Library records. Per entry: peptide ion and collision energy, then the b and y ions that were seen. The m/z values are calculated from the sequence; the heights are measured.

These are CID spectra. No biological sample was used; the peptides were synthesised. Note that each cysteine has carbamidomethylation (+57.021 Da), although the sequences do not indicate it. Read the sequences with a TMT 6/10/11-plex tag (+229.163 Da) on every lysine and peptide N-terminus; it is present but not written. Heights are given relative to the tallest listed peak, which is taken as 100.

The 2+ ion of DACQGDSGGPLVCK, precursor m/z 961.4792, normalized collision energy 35
345.197 [11] b1; 376.276 [9] y1; 416.234 [6] b2; 536.306 [40] y2
576.265 [9] b3; 635.375 [16] y3; 704.323 [12] b4; 748.459 [2] y4
761.345 [6] b5; 845.512 [18] y5; 876.372 [100] b6; 902.533 [12] y6
963.404 [2] b7; 1020.425 [9] b8; 1046.587 [87] y8; 1077.447 [16] b9
1161.614 [5] y9; 1174.500 [2] b10; 1218.635 [15] y10; 1287.584 [16] b11
1346.694 [4] y11; 1386.652 [24] b12; 1506.724 [6] y12; 1546.683 [6] b13
1577.761 [13] y13

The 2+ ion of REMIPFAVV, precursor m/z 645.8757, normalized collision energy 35
217.155 [4] y2; 288.192 [2] y3; 380.223 [2] b4²⁺; 386.271 [3] b1
428.749 [6] b5²⁺; 502.283 [26] b6²⁺; 515.314 [7] b2; 532.313 [19] y5
537.802 [97] b7²⁺; 587.336 [100] b8²⁺; 759.438 [25] b4; 1003.560 [5] b6
1074.597 [21] b7; 1173.665 [2] b8

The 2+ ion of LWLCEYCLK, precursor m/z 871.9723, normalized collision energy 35
343.254 [51] b1; 376.276 [37] y1; 489.360 [20] y2; 529.334 [68] b2
551.267 [2] y6²⁺; 642.418 [51] b3; 649.390 [33] y3; 700.849 [1] y8²⁺
802.448 [23] b4; 812.454 [58] y4; 931.491 [51] b5; 941.496 [32] y5
1094.554 [18] b6; 1101.527 [100] y6; 1214.611 [70] y7; 1254.585 [23] b7
1367.669 [21] b8; 1400.690 [73] y8

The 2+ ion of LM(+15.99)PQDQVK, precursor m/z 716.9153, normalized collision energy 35
343.254 [21] b1; 376.276 [25] y1; 472.274 [3] y6²⁺; 475.344 [6] y2
490.290 [27] b2; 545.792 [4] y7²⁺; 587.342 [2] b3; 603.403 [100] y3
830.428 [66] b5; 846.488 [2] y5; 943.541 [66] y6; 958.487 [5] b6
1057.555 [12] b7; 1090.576 [15] y7

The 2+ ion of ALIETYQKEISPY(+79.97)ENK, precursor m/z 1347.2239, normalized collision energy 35
376.276 [4] y1; 414.291 [8] b2; 490.319 [14] y2; 527.375 [19] b3
619.361 [8] y3; 644.805 [1] y8²⁺; 656.418 [19] b4; 757.466 [13] b5
767.948 [3] b9²⁺; 823.434 [3] y9²⁺; 824.490 [5] b10²⁺; 862.391 [17] y4
868.006 [4] b11²⁺; 887.463 [1] y10²⁺; 920.529 [16] b6; 959.444 [98] y5
968.995 [9] y11²⁺; 1019.519 [25] y12²⁺; 1038.047 [12] b13²⁺; 1046.476 [100] y6
1048.588 [40] b7; 1084.040 [8] y13²⁺; 1102.568 [10] b14²⁺; 1140.582 [4] y14²⁺
1159.560 [40] y7; 1197.124 [20] y15²⁺; 1288.602 [8] y8; 1405.846 [38] b8
1534.888 [52] b9; 1645.860 [14] y9; 1647.972 [92] b10; 1735.004 [73] b11
1773.919 [1] y10; 1832.057 [2] b12; 1936.982 [5] y11

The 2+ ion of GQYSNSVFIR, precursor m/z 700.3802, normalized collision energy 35
287.192 [20] b1; 288.203 [6] y2; 311.190 [1] y5²⁺; 415.250 [37] b2
435.271 [14] y3; 534.340 [14] y4; 557.288 [3] y9²⁺; 578.314 [29] b3
621.372 [19] y5; 665.346 [20] b4; 735.415 [14] y6; 779.389 [29] b5
822.447 [47] y7; 866.421 [37] b6; 965.489 [100] b7; 985.510 [46] y8
1112.557 [92] b8; 1113.569 [52] y9; 1225.641 [76] b9

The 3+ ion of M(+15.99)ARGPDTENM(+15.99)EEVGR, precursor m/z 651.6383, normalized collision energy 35
331.209 [3] y3; 437.226 [13] b6²⁺; 609.293 [100] b9²⁺; 811.853 [7] b12²⁺
1080.463 [7] y9

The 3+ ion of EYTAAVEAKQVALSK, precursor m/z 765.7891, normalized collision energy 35
359.213 [30] b1; 376.276 [27] y1; 463.308 [45] y2; 522.276 [22] b2
576.392 [40] y3; 616.411 [27] y7²⁺; 623.324 [22] b3; 647.429 [92] y4
651.929 [90] y8²⁺; 694.361 [43] b4; 711.406 [98] b9²⁺; 716.450 [45] y9²⁺
746.497 [43] y5; 775.435 [55] b10²⁺; 801.503 [22] y11²⁺; 824.969 [65] b11²⁺
837.022 [35] y12²⁺; 860.488 [100] b12²⁺; 864.466 [27] b6; 874.556 [32] y6
887.546 [45] y13²⁺; 917.030 [67] b13²⁺; 960.546 [30] b14²⁺; 969.077 [88] y14²⁺
993.509 [43] b7; 1064.546 [10] b8; 1231.814 [2] y7; 1302.851 [5] y8
1431.894 [5] y9